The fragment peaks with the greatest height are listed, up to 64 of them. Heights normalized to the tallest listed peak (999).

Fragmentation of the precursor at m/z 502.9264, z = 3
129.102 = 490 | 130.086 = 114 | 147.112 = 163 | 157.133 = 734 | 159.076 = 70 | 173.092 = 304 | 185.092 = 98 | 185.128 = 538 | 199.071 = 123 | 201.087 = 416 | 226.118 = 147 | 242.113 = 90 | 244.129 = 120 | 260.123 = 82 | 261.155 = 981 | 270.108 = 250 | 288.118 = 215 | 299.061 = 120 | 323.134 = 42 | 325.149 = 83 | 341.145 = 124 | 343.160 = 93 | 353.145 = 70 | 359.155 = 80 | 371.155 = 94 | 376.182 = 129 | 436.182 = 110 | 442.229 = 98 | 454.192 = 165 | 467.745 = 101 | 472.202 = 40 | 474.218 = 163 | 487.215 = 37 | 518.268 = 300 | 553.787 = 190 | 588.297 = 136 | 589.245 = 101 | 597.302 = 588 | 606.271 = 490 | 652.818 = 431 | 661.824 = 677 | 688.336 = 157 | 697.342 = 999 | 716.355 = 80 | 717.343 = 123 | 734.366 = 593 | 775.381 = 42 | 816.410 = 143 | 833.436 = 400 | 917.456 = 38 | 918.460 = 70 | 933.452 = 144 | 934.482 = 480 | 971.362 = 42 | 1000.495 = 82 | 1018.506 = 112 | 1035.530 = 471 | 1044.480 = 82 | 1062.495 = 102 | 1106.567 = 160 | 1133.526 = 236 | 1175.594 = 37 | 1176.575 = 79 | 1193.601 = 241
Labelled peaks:
ion	m/z
y1 +K	147.112
y2 +N	261.155
y3 +D	376.182
y5 +TE	606.271
y6 +K	734.366
y7 +V	833.436
y8 +T	934.482
y8(2+)	467.745
y9 +T	1035.530
y9(2+)	518.268
y10 +A	1106.567
y10(2+)	553.787
y11 +S	1193.601
y11(2+)	597.302
y12(2+) +E	661.824
y13(2+) +A	697.342
b2 +IA	185.128
y1-H2O	129.102
y1-NH3	130.086
y2-NH3	244.129
y3-NH3	359.155
y4-H2O	487.215
y5-NH3	589.245
y6-H2O	716.355
y6-NH3	717.343
y7-NH3	816.410
y8-NH3	917.456
y9-NH3	1018.506
y11-H2O	1175.594
y11-NH3	1176.575
y11-H2O(2+)	588.297
y12-H2O(2+)	652.818
y13-H2O(2+)	688.336
a2	157.133
SA internal	159.076
AT internal	173.092
AE internal	201.087
SAT-H2O internal	242.113
SAT internal	260.123
AES-H2O internal	270.108
AES internal	288.118
KTED internal	474.218
Sequence: IAESATTVKTEDNK, 0.99
Mods: none
Elemental formula: C62H107N17O26
Monoisotopic mass: 1505.7573 Da
Error: +0.0 ppm
Share of listed intensity explained: 85%
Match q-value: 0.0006
From protein: Dynein intermediate chain (SS50377_10278, V6LYL8)
Observed mass: 1505.757 Da
Residues whose order the peaks leave open: T10-E11

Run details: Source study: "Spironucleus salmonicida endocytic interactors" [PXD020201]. This sample is of Spironucleus salmonicida origin. Recorded for this sample: extract: native anti-HA co-immunoprecipitation eluate. Peptides were generated by digestion with trypsin. Analysis was carried out on Orbitrap Fusion Lumos.